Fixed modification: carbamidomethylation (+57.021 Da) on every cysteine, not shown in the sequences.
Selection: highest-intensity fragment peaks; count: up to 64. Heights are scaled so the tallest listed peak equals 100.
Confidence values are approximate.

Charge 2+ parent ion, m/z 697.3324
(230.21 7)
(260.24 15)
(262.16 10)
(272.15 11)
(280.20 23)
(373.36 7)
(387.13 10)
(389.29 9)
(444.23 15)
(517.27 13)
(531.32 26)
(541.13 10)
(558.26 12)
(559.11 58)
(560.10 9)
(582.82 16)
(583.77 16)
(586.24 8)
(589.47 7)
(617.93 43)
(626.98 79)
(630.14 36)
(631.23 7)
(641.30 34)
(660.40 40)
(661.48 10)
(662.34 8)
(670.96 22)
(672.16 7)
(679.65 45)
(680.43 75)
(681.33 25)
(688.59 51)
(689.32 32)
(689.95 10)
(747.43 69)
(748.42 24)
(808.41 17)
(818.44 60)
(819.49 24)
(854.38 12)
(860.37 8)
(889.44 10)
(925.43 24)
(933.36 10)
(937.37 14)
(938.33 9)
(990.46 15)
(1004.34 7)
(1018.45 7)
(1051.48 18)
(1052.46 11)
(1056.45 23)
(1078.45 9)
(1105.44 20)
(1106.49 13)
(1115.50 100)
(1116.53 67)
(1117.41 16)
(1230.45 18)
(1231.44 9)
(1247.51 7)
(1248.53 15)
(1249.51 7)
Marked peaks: 230.21 b2 | 260.24 y2 | 389.29 y3 | 517.27 y4 | 558.26 a5 | 582.82 y9^2 | 586.24 b5 | 680.43 y5 | 681.33 y5 13C | 688.59 parent-H2O^2 | 808.41 y6 | 860.37 b7-NH3 | 937.37 y7 | 938.33 y7 13C | 1051.48 y8 | 1052.46 y8 13C | 1230.45 b10-NH3 | 1231.44 b10-NH3 13C | 1247.51 b10
Peptide: DNLNEQYQEIK
How sure: 99%
Modified residues: none; Elemental formula: C59H92N16O23; Calculated mass: 1392.6521 Da; Intensity explained: 24%; Bond coverage: 9 of 10; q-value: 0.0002; Measured neutral mass: 1392.650 Da; Order taken from the database: D1-N2

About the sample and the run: This one is from Magallana gigas. Conditions of this sample: material: gill mitochondria; extract: phosphoprotein-enriched mitochondrial proteins. Peptides were generated by digestion with trypsin. Fragments were measured at unit resolution, so match them within 0.5 m/z.